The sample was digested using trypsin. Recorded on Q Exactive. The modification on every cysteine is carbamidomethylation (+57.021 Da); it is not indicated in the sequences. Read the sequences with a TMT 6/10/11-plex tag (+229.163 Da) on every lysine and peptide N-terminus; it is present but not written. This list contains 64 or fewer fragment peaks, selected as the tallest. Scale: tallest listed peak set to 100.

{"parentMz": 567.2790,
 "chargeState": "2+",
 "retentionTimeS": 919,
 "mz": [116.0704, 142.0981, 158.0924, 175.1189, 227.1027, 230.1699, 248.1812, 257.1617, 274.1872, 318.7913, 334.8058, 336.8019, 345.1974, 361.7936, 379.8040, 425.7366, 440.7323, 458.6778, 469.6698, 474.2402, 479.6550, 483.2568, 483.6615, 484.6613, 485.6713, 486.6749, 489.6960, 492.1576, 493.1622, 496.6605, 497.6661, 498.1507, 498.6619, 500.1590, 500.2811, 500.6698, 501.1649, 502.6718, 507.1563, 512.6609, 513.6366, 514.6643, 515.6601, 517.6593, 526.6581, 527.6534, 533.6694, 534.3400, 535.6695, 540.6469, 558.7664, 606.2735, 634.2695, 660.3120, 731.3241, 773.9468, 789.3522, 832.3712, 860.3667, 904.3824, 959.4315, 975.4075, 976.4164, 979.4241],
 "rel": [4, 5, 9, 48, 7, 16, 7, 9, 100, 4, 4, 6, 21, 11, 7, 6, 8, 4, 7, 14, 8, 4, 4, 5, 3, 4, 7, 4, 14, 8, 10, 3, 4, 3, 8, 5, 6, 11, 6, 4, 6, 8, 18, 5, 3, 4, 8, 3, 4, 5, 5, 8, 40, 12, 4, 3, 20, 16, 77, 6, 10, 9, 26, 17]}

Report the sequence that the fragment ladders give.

Precursor m/z 567.2790 at 2+ works out to 1132.543 Da neutral mass.

Take water plus a proton (19.018) as the start and read the y series from the C-terminus:
y1 175.1189: +156.1011 = R
y2 274.1872: +99.0683 = V
y4 500.2811: +226.0939 = tentatively E + P, order unknown
y5 660.3120: +160.0309 = C(+57.02)
y6 789.3522: +129.0402 = E
Whole peptide (MH+) minus the last y ion: 344.20 = D with the terminal +229.16

We read the b series from the N-terminus, starting from a proton (1.007):
b1 345.1974: +344.1901 = D with the terminal +229.16
b2 474.2402: +129.0428 = E
b3 634.2695: +160.0293 = C(+57.02)
b4 731.3241: +97.0546 = P
b5 860.3667: +129.0426 = E
b6 959.4315: +99.0648 = V
From the last b ion up to MH+ less water: 156.11 = R

The peptide DECPEVR is the match, with a theoretical mass of 1132.539 Da.

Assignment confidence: very high, 99%
Fragment ions: y1 175.12, y2 274.19, y4 500.28, y5 660.31, y6 789.35, b1 345.20, b2 474.24, b3 634.27, b4 731.32, b5 860.37, b6 959.43, y1-NH3 158.09, y2-NH3 257.16, y4-NH3 483.26, a3 606.27, a5 832.37, prec-NH3++ 558.77, internal-PE 227.10, tag ion 230.17